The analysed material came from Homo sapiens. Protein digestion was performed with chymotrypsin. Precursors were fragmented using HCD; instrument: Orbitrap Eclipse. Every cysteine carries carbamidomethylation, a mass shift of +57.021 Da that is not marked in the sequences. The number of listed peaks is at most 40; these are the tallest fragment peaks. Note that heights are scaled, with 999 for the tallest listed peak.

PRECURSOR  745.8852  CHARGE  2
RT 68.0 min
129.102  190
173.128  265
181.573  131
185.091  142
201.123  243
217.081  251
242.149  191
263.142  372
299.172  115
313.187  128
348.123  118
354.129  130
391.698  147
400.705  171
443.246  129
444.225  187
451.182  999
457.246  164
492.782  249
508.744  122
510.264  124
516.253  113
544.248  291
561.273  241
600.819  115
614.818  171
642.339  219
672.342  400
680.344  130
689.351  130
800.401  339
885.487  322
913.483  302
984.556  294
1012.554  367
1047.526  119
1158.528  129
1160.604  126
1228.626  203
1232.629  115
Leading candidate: DRSNAKQIVSEML (confidence 0.99)
Formula: C61H107N19O22S
Share of listed intensity explained: 45%
Cleavages seen: 7 of 12
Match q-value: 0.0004
Specificity: one end was not made by the enzyme
Interpreted peaks: y2 = 263.14 | internal SEM = 348.12 | b7-H2O²⁺ = 391.70 | b7²⁺ = 400.71 | b8²⁺ = 457.25 | a5 = 516.25 | b5 = 544.25 | b11²⁺ = 614.82 | b6 = 672.34 | b12²⁺ = 680.34 | b7 = 800.40 | a8 = 885.49 | b8 = 913.48 | a9 = 984.56 | b9 = 1012.55 | b11 = 1228.63